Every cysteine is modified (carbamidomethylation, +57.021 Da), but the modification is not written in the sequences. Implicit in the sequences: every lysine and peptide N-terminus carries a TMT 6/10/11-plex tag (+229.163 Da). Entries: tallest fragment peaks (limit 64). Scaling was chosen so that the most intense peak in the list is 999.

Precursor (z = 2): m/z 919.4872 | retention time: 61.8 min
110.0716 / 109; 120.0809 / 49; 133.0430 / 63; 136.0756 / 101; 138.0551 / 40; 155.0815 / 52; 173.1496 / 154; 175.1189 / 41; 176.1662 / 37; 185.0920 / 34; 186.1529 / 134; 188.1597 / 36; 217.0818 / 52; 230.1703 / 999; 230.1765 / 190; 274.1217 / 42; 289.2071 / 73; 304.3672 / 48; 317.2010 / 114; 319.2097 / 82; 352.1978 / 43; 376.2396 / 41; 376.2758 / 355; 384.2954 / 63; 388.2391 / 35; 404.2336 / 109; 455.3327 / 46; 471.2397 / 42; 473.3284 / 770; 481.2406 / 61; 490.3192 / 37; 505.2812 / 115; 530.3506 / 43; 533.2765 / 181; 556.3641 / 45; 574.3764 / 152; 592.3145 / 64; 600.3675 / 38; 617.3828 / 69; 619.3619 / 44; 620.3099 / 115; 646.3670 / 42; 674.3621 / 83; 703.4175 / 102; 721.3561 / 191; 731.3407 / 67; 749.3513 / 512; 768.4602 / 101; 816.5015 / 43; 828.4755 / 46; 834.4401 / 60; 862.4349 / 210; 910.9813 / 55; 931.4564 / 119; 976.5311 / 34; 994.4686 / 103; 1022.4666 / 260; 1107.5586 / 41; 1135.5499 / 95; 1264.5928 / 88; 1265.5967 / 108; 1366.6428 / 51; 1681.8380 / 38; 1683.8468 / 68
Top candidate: SSESELCIETPK (prob. 99%)
Modified residues: only the fixed ones; Error: +2.9 ppm; Intensity explained: 70%; Cleavages seen: 11 of 11; Species: Homo sapiens; Measured neutral mass: 1836.960 Da
Matched peaks:
110.0716 / 109 [unknown]; 120.0809 / 49 [unknown]; 133.0430 / 63 [Imm-C(cam)]; 136.0756 / 101 [unknown]; 138.0551 / 40 [unknown]; 155.0815 / 52 [unknown]; 173.1496 / 154 [unknown]; 175.1189 / 41 [unknown]; 176.1662 / 37 [unknown]; 185.0920 / 34 [unknown]; 186.1529 / 134 [unknown]; 188.1597 / 36 [unknown]; 217.0818 / 52 [int(SE)]; 230.1703 / 999 [tag ion]; 230.1765 / 190 [unknown]; 274.1217 / 42 [int(LC)]; 289.2071 / 73 [a1]; 304.3672 / 48 [unknown]; 317.2010 / 114 [b1]; 319.2097 / 82 [unknown]; 352.1978 / 43 [unknown]; 376.2396 / 41 [a2]; 376.2758 / 355 [y1]; 384.2954 / 63 [unknown]; 388.2391 / 35 [unknown]; 404.2336 / 109 [b2]; 455.3327 / 46 [unknown]; 471.2397 / 42 [unknown]; 473.3284 / 770 [y2]; 481.2406 / 61 [unknown]; 490.3192 / 37 [unknown]; 505.2812 / 115 [a3]; 530.3506 / 43 [unknown]; 533.2765 / 181 [b3]; 556.3641 / 45 [y3-H2O]; 574.3764 / 152 [y3]; 592.3145 / 64 [a4]; 600.3675 / 38 [unknown]; 617.3828 / 69 [unknown]; 619.3619 / 44 [unknown]; 620.3099 / 115 [b4]; 646.3670 / 42 [unknown]; 674.3621 / 83 [unknown]; 703.4175 / 102 [y4]; 721.3561 / 191 [a5]; 731.3407 / 67 [b5-H2O]; 749.3513 / 512 [b5]; 768.4602 / 101 [unknown]; 816.5015 / 43 [y5]; 828.4755 / 46 [unknown]; 834.4401 / 60 [a6]; 862.4349 / 210 [b6]; 910.9813 / 55 [unknown]; 931.4564 / 119 [unknown]; 976.5311 / 34 [y6]; 994.4686 / 103 [a7]; 1022.4666 / 260 [b7]; 1107.5586 / 41 [a8]; 1135.5499 / 95 [b8]; 1264.5928 / 88 [b9]; 1265.5967 / 108 [b9+i]; 1366.6428 / 51 [unknown]; 1681.8380 / 38 [unknown]; 1683.8468 / 68 [unknown]

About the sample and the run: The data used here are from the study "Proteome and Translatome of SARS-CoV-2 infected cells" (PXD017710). This one is from Homo sapiens. Recorded for this sample: run type: fraction series; material: cells; fraction: 2. The digestion used trypsin. Precursors were fragmented using HCD; instrument: Q Exactive HF.